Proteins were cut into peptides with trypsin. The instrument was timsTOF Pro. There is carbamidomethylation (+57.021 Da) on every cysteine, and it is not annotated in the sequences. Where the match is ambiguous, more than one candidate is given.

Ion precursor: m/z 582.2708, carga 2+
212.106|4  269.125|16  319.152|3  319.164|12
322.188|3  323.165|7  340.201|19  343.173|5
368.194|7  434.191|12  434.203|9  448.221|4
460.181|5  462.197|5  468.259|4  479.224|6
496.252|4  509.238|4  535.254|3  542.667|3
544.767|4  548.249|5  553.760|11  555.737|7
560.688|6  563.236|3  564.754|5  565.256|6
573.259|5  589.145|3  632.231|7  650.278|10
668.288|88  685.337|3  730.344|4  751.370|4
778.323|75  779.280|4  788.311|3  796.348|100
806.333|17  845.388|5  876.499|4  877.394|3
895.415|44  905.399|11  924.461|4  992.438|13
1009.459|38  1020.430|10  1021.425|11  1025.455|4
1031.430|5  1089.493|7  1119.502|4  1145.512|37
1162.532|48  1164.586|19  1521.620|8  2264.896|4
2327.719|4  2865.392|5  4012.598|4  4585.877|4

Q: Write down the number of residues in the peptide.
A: The peptide has 11 residues.

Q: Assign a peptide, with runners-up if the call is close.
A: GPNVQSFDGDK (99%)

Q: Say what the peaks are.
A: 319.164 = y3, 434.191 = y4, 668.288 = y6, 796.348 = y7, 895.415 = y8, 1009.459 = y9, 553.760 = y10++, 269.125 = b3, 368.194 = b4, 496.252 = b5, 730.344 = b7, 845.388 = b8, 650.278 = y6-H2O, 877.394 = y8-H2O, 992.438 = y9-NH3, 1089.493 = y10-NH3, 479.224 = b5-NH3, 340.201 = a4, 468.259 = a5, 573.259 = prec-H2O++

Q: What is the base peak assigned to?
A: Ion y7 is the peak at m/z 796.348: the last 7 residues (QSFDGDK), charge 1+.